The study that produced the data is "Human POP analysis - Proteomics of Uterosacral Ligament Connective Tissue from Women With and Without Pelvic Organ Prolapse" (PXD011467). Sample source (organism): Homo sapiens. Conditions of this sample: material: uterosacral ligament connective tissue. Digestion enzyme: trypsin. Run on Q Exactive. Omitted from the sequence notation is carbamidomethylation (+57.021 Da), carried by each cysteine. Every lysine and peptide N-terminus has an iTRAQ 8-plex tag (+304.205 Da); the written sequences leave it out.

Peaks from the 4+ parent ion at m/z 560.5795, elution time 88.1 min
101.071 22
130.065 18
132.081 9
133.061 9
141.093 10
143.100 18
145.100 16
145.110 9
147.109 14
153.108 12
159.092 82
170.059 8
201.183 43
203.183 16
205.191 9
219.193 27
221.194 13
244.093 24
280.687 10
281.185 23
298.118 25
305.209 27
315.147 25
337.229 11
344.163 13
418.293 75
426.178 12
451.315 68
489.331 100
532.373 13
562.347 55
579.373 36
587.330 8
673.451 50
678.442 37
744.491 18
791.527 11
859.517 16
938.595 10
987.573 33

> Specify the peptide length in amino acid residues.
14 residues in total.

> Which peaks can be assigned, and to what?
101.071 -> Q immonium | 159.092 -> W immonium | 244.093 -> int DQ | 305.209 -> intact tag | 418.293 -> b1 | 451.315 -> y1 | 489.331 -> b2 | 532.373 -> a3 | 562.347 -> y2-NH3 | 579.373 -> y2 | 673.451 -> b4 | 678.442 -> y3 | 744.491 -> b5 | 791.527 -> y4 | 859.517 -> b6 | 938.595 -> y5 | 987.573 -> b7

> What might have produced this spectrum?
LAALADQWQFLVQK [secure]